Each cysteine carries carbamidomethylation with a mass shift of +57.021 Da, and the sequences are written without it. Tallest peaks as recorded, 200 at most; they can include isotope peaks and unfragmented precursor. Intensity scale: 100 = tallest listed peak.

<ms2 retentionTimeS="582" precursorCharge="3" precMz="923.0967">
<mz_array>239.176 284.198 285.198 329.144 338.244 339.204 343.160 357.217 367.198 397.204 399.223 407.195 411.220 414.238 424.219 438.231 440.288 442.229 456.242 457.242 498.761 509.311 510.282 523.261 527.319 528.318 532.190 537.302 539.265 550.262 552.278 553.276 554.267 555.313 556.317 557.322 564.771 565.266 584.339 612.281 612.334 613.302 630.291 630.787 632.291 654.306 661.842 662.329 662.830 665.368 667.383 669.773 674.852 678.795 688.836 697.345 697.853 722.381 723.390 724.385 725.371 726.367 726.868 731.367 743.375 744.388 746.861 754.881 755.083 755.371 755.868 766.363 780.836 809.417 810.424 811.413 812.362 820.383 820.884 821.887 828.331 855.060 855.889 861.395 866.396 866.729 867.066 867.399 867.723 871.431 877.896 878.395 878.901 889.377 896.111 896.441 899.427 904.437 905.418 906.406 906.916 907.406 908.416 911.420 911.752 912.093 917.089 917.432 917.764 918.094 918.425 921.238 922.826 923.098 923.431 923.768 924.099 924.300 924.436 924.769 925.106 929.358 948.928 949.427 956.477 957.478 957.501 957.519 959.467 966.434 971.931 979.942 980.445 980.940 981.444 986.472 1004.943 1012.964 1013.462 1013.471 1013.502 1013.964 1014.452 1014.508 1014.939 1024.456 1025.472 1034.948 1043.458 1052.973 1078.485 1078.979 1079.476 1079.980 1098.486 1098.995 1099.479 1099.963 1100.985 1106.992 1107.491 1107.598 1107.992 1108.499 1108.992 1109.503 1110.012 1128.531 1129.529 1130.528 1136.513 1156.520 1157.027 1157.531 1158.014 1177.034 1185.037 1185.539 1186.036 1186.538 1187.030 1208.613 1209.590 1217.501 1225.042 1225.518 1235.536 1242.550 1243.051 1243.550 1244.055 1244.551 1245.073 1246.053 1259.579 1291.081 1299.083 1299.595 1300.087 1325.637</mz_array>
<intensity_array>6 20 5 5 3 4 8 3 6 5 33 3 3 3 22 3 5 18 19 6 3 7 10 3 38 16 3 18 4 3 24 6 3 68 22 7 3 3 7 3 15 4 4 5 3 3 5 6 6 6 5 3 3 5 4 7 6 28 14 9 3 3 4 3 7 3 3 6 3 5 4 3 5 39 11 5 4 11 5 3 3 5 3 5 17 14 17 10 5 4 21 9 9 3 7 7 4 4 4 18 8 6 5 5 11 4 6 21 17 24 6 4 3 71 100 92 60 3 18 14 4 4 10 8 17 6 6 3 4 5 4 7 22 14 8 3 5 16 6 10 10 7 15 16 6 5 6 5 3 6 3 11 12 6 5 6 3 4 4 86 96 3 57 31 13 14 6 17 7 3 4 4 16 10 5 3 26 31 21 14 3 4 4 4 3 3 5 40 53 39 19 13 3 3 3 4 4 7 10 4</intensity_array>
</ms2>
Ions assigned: 424.219 -> y3+; 552.278 -> y4+; 665.368 -> y5+; 722.381 -> y6+; 809.417 -> y7+; 956.477 -> y8+; 1013.502 -> y9+; 1128.531 -> y10+; 564.771 -> y10++; 1259.579 -> y11+; 630.291 -> y11++; 905.418 -> y16++; 948.928 -> y17++; 1012.964 -> y18++; 1078.485 -> y19++; 1106.992 -> y20++; 1156.520 -> y21++; 1185.037 -> y22++; 1242.550 -> y23++; 1299.083 -> y24++; 866.396 -> y24+++; 284.198 -> b3+; 399.223 -> b4+; 456.242 -> b5+; 555.313 -> b6+; 612.334 -> b7+; 743.375 -> b8+; 871.431 -> b9+; 1208.613 -> b12+; 697.345 -> b14++; 820.383 -> b16++; 877.896 -> b17++; 906.406 -> b18++; 979.942 -> b19++; 407.195 -> y3-NH3+; 678.795 -> y12-H2O++; 1098.486 -> y20-NH3++; 438.231 -> b5-H2O+; 537.302 -> b6-H2O+; 725.371 -> b8-H2O+; 539.265 -> b11-H2O++; 688.836 -> b14-NH3++; 1014.452 -> b20-H2O++; 1014.939 -> b20-NH3++; 1043.458 -> b21-NH3++; 527.319 -> a6+; 584.339 -> a7+; 917.089 -> parent-H2O+++; 917.432 -> parent-NH3+++; 923.098 -> parent+++; 329.144 -> internal DGVG; 285.198 -> b3+ 13C; 457.242 -> b5+ 13C; 528.318 -> a6+ 13C; 553.276 -> y4+ 13C; 556.317 -> b6+ 13C; 557.322 -> b6+ 13C2; 630.787 -> y11++ 13C; 697.853 -> b14++ 13C; 723.390 -> y6+ 13C; 810.424 -> y7+ 13C; 820.884 -> b16++ 13C; 866.729 -> y24+++ 13C; 867.066 -> y24+++ 13C2; 867.399 -> y24+++ 13C3; 878.395 -> b17++ 13C; 878.901 -> b17++ 13C2; 906.916 -> b18++ 13C; 917.764 -> parent-NH3+++ 13C; 918.094 -> parent-NH3+++ 13C2; 918.425 -> parent-NH3+++ 13C3; 923.431 -> parent+++ 13C; 923.768 -> parent+++ 13C2; 924.099 -> parent+++ 13C3; 949.427 -> y17++ 13C; 957.478 -> y8+ 13C; 1013.462 -> y18++ 13C; 1013.471 -> y18++ 13C; 1013.964 -> y18++ 13C2; 1098.995 -> y20-NH3++ 13C; 1107.491 -> y20++ 13C; 1107.992 -> y20++ 13C2; 1108.499 -> y20++ 13C3; 1129.529 -> y10+ 13C; 1130.528 -> y10+ 13C2; 1185.539 -> y22++ 13C; 1186.036 -> y22++ 13C2; 1186.538 -> y22++ 13C3; 1243.051 -> y23++ 13C; 1243.550 -> y23++ 13C2; 1244.055 -> y23++ 13C3; 1299.595 -> y24++ 13C; 1300.087 -> y24++ 13C2
Best candidate: GLLDGVGMQSHINADMN(+0.98)GFSGIQNYK [very strong, 99%]
Mods: deamidation on N17 | Molecular formula: C118H183N33O40S2 | Precursor error: -2.1 ppm | Bond coverage: 20 of 25 | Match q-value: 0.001 | Protein: Beta-xylanase (Cthe_0912, A3DDW7) | Protein positions: 418-443 | Protein's organism: Acetivibrio thermocellus | Precursor neutral mass: 2766.268 Da

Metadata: Source organism: Acetivibrio thermocellus DSM 2360. Sample conditions: strain: DSM 2360; material: secretome; medium: MTC medium with cellobiose. Digestion enzyme: trypsin. The mass spectrometer was timsTOF HT.